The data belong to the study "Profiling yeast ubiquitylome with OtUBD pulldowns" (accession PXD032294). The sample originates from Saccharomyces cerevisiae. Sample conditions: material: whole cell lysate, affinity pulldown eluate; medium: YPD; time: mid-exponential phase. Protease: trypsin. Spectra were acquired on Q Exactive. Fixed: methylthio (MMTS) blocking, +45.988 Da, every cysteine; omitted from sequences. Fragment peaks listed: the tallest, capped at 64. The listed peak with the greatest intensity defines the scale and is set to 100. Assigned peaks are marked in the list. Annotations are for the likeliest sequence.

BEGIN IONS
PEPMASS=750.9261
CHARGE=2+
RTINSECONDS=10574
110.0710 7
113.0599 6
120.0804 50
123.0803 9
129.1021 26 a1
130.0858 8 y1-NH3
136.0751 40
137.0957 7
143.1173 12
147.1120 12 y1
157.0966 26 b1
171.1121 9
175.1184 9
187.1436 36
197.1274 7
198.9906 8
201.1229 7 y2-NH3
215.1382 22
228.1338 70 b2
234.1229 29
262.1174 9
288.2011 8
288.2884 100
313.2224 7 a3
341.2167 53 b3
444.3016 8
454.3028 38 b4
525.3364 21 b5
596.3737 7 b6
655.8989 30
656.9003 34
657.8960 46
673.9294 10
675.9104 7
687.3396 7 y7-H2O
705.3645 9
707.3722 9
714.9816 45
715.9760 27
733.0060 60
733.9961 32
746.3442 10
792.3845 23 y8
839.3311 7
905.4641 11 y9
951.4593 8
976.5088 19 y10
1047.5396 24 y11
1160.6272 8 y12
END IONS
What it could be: {"(carb)-IAILAAISAMVDAAK": 0.90}
Chemical formula: C66H117N17O20S
Precursor mass error: -0.3 ppm
Share of listed intensity explained: 34%
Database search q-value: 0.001
Observed mass: 1499.838 Da